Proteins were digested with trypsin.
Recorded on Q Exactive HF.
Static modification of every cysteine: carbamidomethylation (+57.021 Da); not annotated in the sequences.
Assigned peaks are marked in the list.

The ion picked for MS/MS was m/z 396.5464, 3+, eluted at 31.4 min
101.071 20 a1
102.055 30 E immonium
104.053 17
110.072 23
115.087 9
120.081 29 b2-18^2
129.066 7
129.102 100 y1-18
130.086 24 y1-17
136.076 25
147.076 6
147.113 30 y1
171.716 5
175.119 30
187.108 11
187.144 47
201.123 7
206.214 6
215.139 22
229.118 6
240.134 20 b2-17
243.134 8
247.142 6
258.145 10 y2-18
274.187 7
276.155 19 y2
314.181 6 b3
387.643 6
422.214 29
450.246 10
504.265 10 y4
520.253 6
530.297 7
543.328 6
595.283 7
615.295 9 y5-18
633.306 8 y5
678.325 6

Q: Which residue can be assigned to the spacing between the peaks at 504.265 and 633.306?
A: The observed gap, 129.041, agrees with the residue mass of glutamate (E), 129.043.

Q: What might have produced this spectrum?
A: QKGQLEDLEK [near certain]

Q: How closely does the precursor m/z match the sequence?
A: The expected m/z is 396.5471, making the error -1.7 ppm.

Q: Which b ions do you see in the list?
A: b3.

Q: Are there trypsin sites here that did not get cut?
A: 1, C-terminal to K2.

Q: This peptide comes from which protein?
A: Girdin (Ccdc88a, Q5SNZ0), residues 1208 to 1217 (not unique: other genes encoding it, 1).